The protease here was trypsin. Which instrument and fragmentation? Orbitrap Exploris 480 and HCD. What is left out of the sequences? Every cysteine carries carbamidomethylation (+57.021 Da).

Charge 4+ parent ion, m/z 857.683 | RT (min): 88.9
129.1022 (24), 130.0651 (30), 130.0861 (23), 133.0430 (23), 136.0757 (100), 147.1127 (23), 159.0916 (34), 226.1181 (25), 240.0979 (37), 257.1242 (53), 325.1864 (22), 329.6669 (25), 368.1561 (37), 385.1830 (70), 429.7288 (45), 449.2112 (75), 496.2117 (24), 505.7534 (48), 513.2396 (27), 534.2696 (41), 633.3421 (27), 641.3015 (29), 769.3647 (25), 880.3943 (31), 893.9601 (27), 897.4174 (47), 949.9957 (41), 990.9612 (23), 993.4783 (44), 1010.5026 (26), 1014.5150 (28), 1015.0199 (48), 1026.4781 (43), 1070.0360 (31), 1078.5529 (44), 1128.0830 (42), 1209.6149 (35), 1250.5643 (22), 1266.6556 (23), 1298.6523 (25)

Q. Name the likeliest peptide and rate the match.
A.
- QQQQQQQLYVQELQQRPDGFVPQVMQQK (prob. 0.99)

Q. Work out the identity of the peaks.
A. 129.1022 [y1-H2O+] | 130.0861 [y1-NH3+] | 136.0757 [imm(Y)] | 147.1127 [y1+] | 226.1181 [internal PQ] | 240.0979 [b2-NH3+] | 257.1242 [b2+] | 325.1864 [internal VPQ] | 368.1561 [b3-NH3+] | 385.1830 [b3+] | 429.7288 [y7++] | 496.2117 [b4-NH3+] | 513.2396 [b4+] | 534.2696 [y4+] | 633.3421 [y5+] | 641.3015 [b5+] | 769.3647 [b6+] | 880.3943 [b7-NH3+] | 897.4174 [b7+] | 949.9957 [y16++] | 993.4783 [b8-NH3+] | 1010.5026 [b8+] | 1014.5150 [y17++] | 1015.0199 [y17++ iso1] | 1070.0360 [y18-NH3++] | 1078.5529 [y18++] | 1128.0830 [y19++] | 1209.6149 [y20++]

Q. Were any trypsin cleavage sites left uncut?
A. None were missed.

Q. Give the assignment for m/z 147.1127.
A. What appears at m/z 147.1127 is y1+, namely the last residue (K), charge 1+.

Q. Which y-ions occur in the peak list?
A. y1, y4, y5, y7, y16, y17, y18, y19 and y20.